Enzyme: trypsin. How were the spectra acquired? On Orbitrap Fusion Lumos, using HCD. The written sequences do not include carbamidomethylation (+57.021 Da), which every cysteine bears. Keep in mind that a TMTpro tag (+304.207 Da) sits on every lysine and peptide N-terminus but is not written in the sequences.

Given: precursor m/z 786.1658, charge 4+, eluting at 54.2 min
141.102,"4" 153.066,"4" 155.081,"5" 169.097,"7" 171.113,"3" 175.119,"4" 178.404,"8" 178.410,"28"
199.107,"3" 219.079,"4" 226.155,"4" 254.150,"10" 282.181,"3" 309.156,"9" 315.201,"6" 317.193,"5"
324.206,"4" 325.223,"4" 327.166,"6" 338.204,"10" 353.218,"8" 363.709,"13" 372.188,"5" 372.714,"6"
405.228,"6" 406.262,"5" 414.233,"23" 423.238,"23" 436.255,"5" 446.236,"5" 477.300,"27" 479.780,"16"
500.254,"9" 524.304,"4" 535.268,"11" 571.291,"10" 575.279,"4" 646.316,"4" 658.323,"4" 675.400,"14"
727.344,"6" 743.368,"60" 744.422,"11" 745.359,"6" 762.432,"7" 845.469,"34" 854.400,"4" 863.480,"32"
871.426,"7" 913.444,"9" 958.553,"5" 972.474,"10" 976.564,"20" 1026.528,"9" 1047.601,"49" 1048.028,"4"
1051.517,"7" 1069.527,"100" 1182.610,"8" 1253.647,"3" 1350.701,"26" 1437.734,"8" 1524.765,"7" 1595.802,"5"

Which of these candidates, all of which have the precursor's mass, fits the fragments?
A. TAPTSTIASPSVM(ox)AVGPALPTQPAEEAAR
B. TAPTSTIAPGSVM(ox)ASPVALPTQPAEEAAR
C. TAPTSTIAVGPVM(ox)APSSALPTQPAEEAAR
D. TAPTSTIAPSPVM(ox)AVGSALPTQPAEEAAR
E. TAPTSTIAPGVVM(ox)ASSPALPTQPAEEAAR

TAPTSTIAPGVVM(ox)ASSPALPTQPAEEAAR, candidate E. Series b and y, matched ions: 22 for A, 21 for B, 23 for C, 21 for D and 25 for E.

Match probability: 99%
Identified fragments: 141.102 -> internal AP-CO | 155.081 -> internal PG | 169.097 -> internal AP | 171.113 -> internal PT-CO | 175.119 -> y1 | 199.107 -> internal PT | 219.079 -> internal M(ox)A | 254.150 -> internal PGV | 282.181 -> internal IAP | 309.156 -> internal PTQ-H2O | 317.193 -> y3 | 327.166 -> internal PTQ | 353.218 -> internal PGVV | 372.188 -> y7 2+ | 406.262 -> b1 | 446.236 -> y4 | 477.300 -> b2 | 500.254 -> internal PGVVM(ox) | 535.268 -> y10 2+ | 571.291 -> internal PGVVM(ox)A | 575.279 -> y5 | 646.316 -> y6 | 675.400 -> b4 | 743.368 -> y7 | 744.422 -> b5-H2O | 762.432 -> b5 | 845.469 -> b6-H2O | 854.400 -> y8-NH3 | 863.480 -> b6 | 871.426 -> y8 | 958.553 -> b7-H2O | 972.474 -> y9 | 976.564 -> b7 | 1047.601 -> b8 | 1048.028 -> y21 2+ | 1051.517 -> y10-H2O | 1069.527 -> y10 | 1182.610 -> y11 | 1253.647 -> y12 | 1350.701 -> y13 | 1437.734 -> y14 | 1524.765 -> y15 | 1595.802 -> y16